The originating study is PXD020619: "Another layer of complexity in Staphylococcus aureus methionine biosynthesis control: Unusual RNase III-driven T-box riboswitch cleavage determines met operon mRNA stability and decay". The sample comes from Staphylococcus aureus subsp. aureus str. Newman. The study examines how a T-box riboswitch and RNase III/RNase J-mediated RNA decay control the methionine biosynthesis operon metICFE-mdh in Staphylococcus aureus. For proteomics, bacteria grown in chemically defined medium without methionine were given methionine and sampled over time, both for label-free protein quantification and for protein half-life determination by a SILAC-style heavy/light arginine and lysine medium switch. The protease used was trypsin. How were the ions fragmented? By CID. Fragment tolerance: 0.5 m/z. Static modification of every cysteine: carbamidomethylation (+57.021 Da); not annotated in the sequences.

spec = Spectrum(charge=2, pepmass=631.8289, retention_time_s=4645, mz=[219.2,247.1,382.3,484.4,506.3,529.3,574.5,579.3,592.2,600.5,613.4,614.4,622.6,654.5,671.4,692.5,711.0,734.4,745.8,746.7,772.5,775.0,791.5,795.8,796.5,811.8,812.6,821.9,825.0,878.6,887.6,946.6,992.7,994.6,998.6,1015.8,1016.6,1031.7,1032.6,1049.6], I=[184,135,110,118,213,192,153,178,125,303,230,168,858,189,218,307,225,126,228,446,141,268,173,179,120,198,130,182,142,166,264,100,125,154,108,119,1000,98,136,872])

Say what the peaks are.
382.3 -> y3 +INK(+8), 529.3 -> y4 +F, 600.5 -> y5 +A, 671.4 -> y6 +A, 772.5 -> y7 +T, 887.6 -> y8 +D, 1016.6 -> y9 +E, 247.1 -> b2 +FV, 592.2 -> b5 +EDT, 734.4 -> b7 +AA, 994.6 -> b9 +FI, 654.5 -> y6-NH3, 998.6 -> y9-H2O, 219.2 -> a2, 622.6 -> p-H2O²⁺

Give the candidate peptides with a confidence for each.
FVEDTAAFINK(+8), high